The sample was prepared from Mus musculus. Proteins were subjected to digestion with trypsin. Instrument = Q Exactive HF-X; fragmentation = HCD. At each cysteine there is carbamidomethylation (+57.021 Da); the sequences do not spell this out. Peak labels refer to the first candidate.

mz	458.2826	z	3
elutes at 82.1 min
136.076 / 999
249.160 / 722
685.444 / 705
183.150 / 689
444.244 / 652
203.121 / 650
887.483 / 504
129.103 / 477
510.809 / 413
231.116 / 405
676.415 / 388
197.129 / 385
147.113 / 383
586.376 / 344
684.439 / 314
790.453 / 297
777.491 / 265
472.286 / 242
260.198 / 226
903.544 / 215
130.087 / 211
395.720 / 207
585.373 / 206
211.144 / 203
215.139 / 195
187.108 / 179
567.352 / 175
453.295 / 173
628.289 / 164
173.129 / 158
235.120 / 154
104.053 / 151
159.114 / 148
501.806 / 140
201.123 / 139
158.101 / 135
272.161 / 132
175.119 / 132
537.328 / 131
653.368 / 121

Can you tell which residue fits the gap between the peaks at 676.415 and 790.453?
Spacing 114.038 -> asparagine (N), residue mass 114.043.

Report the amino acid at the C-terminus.
R, that is, arginine.

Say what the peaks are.
* 136.076 = imm(Y)
* 159.114 = a2
* 175.119 = y1
* 187.108 = b2
* 272.161 = int(SLA)
* 501.806 = y8++
* 537.328 = y9++
* 676.415 = y5
* 790.453 = y6
* 903.544 = y7

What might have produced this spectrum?
VSLAVLNPYIKR (confident, 99%)

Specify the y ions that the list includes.
y1, y5, y6, y7, y8 and y9.

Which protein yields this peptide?
ATP synthase peripheral stalk subunit OSCP, mitochondrial (Atp5po, Q9DB20), residues 74 to 85.